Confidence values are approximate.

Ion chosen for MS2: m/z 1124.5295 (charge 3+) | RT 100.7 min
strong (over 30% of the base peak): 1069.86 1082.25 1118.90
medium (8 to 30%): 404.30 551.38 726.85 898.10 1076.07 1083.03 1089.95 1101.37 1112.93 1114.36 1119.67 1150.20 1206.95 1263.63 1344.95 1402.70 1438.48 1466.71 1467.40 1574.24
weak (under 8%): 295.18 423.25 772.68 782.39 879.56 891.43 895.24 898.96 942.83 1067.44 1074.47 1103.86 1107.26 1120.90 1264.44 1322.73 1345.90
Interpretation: AGPGGTGADYLNC[Carbamidomethyl]PMDREQYEAFVAALIAGEK - probable
Mods: carbamidomethylation on C13
Elemental formula: C146H223N39O49S2
Precursor mass error: +2.0 ppm
Matched peaks:
y4: 404.30
y8: 772.68
y11: 1089.95
y16(2+): 898.10
y19(2+): 1069.86
y21(2+): 1206.95
y23(2+): 1344.95
y30(3+): 1082.25
b12: 1074.47
b6-H2O: 423.25
b8-H2O: 551.38
parent-H2O(3+): 1118.90

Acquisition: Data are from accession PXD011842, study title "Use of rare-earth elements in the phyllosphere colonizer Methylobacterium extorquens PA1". The biological source of the sample is Methylorubrum extorquens PA1. Recorded for this sample: strain: PA1; material: bacterial cells. Peptides were produced with trypsin as the protease. Fragmentation by HCD; spectra measured on Orbitrap Fusion. Low-resolution MS/MS; allow 0.5 m/z on fragment masses.